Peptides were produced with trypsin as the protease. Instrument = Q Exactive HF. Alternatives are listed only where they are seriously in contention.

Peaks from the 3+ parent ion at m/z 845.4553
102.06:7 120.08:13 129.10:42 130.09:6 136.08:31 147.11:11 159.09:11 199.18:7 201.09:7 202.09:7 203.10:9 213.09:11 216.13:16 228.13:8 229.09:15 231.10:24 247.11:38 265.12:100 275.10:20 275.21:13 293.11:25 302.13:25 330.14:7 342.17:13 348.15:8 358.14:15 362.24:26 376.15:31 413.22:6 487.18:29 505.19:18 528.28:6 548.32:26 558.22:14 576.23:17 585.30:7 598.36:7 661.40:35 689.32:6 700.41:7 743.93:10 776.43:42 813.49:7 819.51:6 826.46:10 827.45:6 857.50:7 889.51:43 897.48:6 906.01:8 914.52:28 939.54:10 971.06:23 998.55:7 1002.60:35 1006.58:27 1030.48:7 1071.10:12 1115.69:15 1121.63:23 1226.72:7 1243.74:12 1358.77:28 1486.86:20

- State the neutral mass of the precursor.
  2533.344 Da, found by subtracting 1.00728 from the m/z and multiplying the difference by 3.

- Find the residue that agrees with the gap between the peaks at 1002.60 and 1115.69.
  Observed 113.09, residue mass 113.08, matched to leucine or isoleucine (L/I).

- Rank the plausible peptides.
  EYTEAINNIKDQLLIDLWSKK
ID confidence: firm

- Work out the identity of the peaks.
  265.12 a2, 889.51 y7, 129.10 y1-H2O, 776.43 y6, 661.40 y5, 1002.60 y8, 136.08 immonium Y, 376.15 b3-H2O, 1358.77 y11, 914.52 y15^2, 1006.58 y17^2, 362.24 y3, 548.32 y4, 302.13 internal-TEA, 293.11 b2, 231.10 internal-TE, 971.06 y16^2, 1121.63 y19^2, 1486.86 y12, 275.10 b2-H2O, 505.19 b4-H2O, 576.23 b5-H2O, 216.13 internal-SK, 229.09 internal-NN, 1115.69 y9, 275.21 y2, 1071.10 y18^2, 1243.74 y10, 213.09 internal-TE-H2O, 159.09 immonium W, 147.11 y1, 743.93 y12^2, 203.10 internal-TE-CO, 228.13 internal-IN, 906.01 y15-NH3^2, 102.06 a1, 1030.48 b9-H2O, 201.09 internal-EA, 1226.72 y10-NH3, 857.50 y14^2, 413.22 internal-AINN, 130.09 y1-NH3, 528.28 internal-IDLW, 689.32 b6-H2O